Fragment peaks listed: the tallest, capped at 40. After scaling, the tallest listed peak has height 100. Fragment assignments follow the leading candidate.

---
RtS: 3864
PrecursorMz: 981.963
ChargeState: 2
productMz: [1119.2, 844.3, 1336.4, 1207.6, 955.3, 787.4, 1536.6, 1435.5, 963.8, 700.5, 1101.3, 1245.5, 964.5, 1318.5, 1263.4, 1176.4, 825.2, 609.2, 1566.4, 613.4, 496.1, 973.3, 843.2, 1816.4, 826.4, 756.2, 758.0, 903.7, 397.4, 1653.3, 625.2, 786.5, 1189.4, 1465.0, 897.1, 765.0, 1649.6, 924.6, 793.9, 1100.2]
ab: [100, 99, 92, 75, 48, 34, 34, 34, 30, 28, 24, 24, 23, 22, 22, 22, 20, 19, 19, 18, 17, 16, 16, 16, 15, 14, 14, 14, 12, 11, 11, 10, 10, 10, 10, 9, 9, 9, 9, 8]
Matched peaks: y3 (397.4), b6-18 (609.2), y5 (613.4), y6 (700.5), b7 (756.2), y7 (787.4), b8-18 or y15^2 (825.2), b8 (843.2), y8 (844.3), y9 (973.3), b10-18 (1101.3), b10 (1119.2), b11 (1176.4), y11-18 (1189.4), y11 (1207.6), b12-18 (1245.5), b12 (1263.4), y12-18 (1318.5), y12 (1336.4), y13 (1435.5), y14 (1536.6), b15 (1566.4), y15 (1649.6)
Proposed sequence: LAEITVESFEGSSDTSYK
Estimated confidence: firm, 99%
Modified residues: none | Elemental formula: C85H131N19O34 | Monoisotopic mass: 1961.9106 Da | Matched intensity: 74% | Species: Nephila pilipes | Precursor neutral mass: 1961.911 Da | Order taken from the database: L1-E3, D14-T15, S16-K18

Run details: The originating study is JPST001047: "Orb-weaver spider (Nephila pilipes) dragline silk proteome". This sample is of Nephila pilipes origin. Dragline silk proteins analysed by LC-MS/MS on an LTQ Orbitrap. Sample conditions: material: dragline silk. Proteolytic enzyme: trypsin. Measured on LTQ Orbitrap. The fragment scans are low resolution (about ±0.5 m/z).